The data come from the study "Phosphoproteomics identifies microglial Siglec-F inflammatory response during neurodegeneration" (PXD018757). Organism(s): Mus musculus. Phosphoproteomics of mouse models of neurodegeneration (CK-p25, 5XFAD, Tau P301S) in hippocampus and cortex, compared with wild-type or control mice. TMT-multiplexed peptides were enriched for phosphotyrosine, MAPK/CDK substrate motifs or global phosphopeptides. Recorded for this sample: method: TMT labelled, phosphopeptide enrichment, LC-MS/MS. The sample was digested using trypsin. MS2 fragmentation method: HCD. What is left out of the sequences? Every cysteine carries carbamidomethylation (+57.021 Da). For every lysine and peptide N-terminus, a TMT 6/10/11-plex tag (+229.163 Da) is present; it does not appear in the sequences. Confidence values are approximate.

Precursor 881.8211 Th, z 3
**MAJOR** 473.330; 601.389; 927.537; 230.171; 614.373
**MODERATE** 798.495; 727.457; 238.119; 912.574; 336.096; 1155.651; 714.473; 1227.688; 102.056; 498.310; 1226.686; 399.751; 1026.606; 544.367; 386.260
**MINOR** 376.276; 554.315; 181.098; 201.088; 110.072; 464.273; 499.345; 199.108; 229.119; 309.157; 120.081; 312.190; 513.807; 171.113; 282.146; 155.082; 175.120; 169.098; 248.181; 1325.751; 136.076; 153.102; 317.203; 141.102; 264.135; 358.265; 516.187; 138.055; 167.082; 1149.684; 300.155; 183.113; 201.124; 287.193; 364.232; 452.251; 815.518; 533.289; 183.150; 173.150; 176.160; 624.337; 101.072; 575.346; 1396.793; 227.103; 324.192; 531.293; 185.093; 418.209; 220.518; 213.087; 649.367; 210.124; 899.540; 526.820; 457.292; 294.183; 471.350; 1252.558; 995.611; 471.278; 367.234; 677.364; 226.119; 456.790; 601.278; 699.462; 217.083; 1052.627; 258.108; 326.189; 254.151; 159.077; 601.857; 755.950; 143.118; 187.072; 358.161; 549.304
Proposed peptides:
* GVIDLAEVEAVAPGT(ph)PTIGAPK	99%
Molecular formula: C110[13C]8H198N25[15N]2O38P | Precursor mass error: +2.9 ppm | Cleavages seen: 19 of 21 | Precursor neutral mass: 2642.441 Da | Residues whose order the peaks leave open: P13-T15
Fragment ions: 102.056 = imm. E, 141.102 = internal-AP-CO, 143.118 = internal-AV-CO, 155.082 = internal-PG, 169.098 = internal-AP, 171.113 = internal-AV, 181.098 = internal-PT-H2O, 199.108 = internal-PT, 201.088 = internal-AE, 201.124 = internal-ID-CO, 226.119 = internal-APG, 229.119 = internal-ID, 230.171 = cleaved tag, 287.193 = b1, 294.183 = internal-PTI-H2O, 300.155 = internal-DLA, 312.190 = internal-PTI, 336.096 = internal-PGT(ph), 358.161 = internal-EVE, 358.265 = a2, 376.276 = y1, 386.260 = b2, 399.751 = y6-NH3(2+), 456.790 = y7(2+), 457.292 = y7(2+) iso1, 471.350 = a3, 473.330 = y2, 498.310 = y8-H3PO4(2+), 499.345 = b3, 526.820 = y9-H3PO4(2+), 544.367 = y3, 575.346 = y10-H3PO4(2+), 601.389 = y4, 614.373 = b4, 624.337 = y10(2+), 699.462 = a5, 714.473 = y5, 727.457 = b5, 798.495 = b6, 815.518 = y6, 899.540 = a7, 912.574 = y7, 927.537 = b7, 995.611 = y8-H3PO4, 1026.606 = b8, 1052.627 = y9-H3PO4, 1149.684 = y10-H3PO4, 1155.651 = b9, 1226.686 = b10, 1227.688 = b10 iso1, 1325.751 = b11, 1396.793 = b12